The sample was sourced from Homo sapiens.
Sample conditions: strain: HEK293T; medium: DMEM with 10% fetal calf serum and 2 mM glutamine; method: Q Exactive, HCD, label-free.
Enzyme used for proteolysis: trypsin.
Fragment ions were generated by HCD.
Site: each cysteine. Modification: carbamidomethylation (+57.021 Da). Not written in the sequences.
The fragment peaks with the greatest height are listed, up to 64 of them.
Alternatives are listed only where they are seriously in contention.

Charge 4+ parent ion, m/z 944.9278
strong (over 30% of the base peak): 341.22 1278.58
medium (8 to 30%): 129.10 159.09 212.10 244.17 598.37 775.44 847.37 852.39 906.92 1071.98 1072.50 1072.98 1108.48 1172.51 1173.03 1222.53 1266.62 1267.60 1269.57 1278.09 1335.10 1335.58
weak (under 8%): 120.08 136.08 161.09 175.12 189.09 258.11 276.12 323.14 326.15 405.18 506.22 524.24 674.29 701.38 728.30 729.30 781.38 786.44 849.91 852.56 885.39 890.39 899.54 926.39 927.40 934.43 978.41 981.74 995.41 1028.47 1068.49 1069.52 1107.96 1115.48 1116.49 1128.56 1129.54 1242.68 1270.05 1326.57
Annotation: {"244.17": "y(2) +PK", "341.22": "y(3) +P", "1068.49": "y(10)", "1266.62": "y(12) +PT", "906.92": "y(17)²⁺", "1028.47": "y(19)²⁺ +GW", "1071.98": "y(20)²⁺ +S", "1172.51": "y(22)²⁺ +NS", "1278.09": "y(24)²⁺ +PN", "852.39": "y(24)³⁺", "1335.10": "y(25)²⁺ +N", "890.39": "y(25)³⁺", "189.09": "b(2) +TS", "276.12": "b(3) +S", "524.24": "b(5) +FT", "995.41": "b(9)", "1222.53": "b(11) +IN", "129.10": "y(1)-H2O", "1269.57": "y(24)-NH3²⁺", "1326.57": "y(25)-NH3²⁺", "258.11": "b(3)-H2O", "405.18": "b(4)-H2O", "506.22": "b(5)-H2O", "978.41": "b(9)-NH3", "161.09": "a(2)", "212.10": "int. NP", "326.15": "int. NPN", "120.08": "Imm-F", "159.09": "Imm-W", "1278.58": "y(24)²⁺ 13C"}
Leading candidate: TSSFTWGNNINPNNSSGWDESSKPTPSQGWGDPPK, probability 90%
Modifications: none; Chemical formula: C164H234N46O58; Calculated mass: 3775.6775 Da; Precursor mass error: +1.2 ppm; Explained intensity: 61%; Bonds covered: 14 of 34; From protein: Trinucleotide repeat-containing gene 6A protein (TNRC6A, Q8NDV7); Stretches of unproven order: T1-S2, F4-T5, W6-N9, P12-N13, N14-S15, G17-W18, D19-K23, P24-T25, P26-D32, P34-K35